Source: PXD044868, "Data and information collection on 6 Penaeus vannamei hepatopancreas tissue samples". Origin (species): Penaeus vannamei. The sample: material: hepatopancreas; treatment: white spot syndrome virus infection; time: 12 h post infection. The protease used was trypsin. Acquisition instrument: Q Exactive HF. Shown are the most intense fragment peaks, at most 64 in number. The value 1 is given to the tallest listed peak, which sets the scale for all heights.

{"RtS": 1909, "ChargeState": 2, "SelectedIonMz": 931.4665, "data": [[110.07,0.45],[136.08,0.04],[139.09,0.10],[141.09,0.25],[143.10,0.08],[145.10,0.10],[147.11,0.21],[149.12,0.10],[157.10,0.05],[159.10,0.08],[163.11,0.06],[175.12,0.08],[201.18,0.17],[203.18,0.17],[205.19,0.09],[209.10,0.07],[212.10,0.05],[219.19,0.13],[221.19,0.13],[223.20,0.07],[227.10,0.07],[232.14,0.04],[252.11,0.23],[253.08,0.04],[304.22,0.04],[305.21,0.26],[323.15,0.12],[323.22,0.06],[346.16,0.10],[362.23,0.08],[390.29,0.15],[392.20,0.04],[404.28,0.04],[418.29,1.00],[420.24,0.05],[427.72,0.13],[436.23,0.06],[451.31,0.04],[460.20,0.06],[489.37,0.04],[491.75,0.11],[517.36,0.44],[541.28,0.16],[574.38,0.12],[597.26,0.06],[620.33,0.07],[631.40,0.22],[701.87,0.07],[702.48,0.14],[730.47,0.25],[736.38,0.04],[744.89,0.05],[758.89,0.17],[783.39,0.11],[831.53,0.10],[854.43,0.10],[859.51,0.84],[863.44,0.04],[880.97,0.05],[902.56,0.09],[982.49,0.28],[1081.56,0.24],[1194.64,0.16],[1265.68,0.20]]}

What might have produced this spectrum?
[iTRAQ8plex]-GSGNYAQVIAHNPET
P(correct): 0.99
Runners-up: none close

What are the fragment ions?
110.07 [immonium H], 136.08 [immonium Y], 323.15 [int. AHN], 346.16 [y3], 362.23 [b1], 436.23 [int. IAHN], 460.20 [y4], 597.26 [y5], 620.33 [b4], 701.87 [b11++], 758.89 [b12++], 783.39 [b5], 854.43 [b6], 982.49 [b7], 1081.56 [b8], 1194.64 [b9], 1265.68 [b10]

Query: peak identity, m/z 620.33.
m/z 620.33 is due to b4, that is, the first 4 residues (GSGN), charge 1+.

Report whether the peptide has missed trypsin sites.
None were missed.

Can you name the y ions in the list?
y3, y4 and y5.

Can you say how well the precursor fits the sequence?
Taking 931.4709 as the calculated m/z, the error equals -4.7 ppm.